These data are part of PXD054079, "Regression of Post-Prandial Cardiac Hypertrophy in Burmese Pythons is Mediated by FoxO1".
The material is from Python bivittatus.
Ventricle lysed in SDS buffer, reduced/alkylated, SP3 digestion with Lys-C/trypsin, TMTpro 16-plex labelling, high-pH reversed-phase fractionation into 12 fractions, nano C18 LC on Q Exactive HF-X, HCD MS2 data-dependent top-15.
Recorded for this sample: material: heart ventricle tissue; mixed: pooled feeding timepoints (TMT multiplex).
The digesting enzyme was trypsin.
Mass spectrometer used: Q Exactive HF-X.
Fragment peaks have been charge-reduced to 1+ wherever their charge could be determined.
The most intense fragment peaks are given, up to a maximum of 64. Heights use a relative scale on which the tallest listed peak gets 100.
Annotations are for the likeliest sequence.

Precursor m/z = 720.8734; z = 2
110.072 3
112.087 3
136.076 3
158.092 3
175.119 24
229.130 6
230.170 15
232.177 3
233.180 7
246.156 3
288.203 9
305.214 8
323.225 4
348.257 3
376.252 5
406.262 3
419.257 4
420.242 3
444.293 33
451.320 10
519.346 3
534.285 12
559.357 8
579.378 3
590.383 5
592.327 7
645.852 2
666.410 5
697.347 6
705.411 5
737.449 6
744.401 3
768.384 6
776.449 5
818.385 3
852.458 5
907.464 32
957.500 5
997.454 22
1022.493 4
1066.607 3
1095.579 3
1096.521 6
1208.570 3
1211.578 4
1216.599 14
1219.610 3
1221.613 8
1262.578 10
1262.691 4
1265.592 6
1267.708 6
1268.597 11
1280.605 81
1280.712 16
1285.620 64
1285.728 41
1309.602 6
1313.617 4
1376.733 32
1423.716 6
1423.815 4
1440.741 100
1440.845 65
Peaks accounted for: 112.087 = imm R-NH3 | 136.076 = imm Y | 158.092 = y1-NH3 | 175.119 = y1 | 229.130 = y2-NH3 | 246.156 = y2 | 305.214 = cleaved tag | 419.257 = b1 | 444.293 = y4 | 534.285 = b2 | 697.347 = b3 | 744.401 = y7 | 768.384 = b4 | 907.464 = y8 | 997.454 = b6 | 1022.493 = y9 | 1096.521 = b7 | 1440.741 = precursor
Leading candidate: [TMTpro]-NDYANDVVAR
Assignment confidence: 99%
Monoisotopic mass: 1439.7329 Da; Precursor error: -0.5 ppm; Intensity explained: 35%; Bonds covered: 8 of 9; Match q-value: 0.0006; Protein match: Lysozyme g (LOC103051669, A0A9F5N1U7); Organism: Python bivittatus; Neutral mass: 1439.732 Da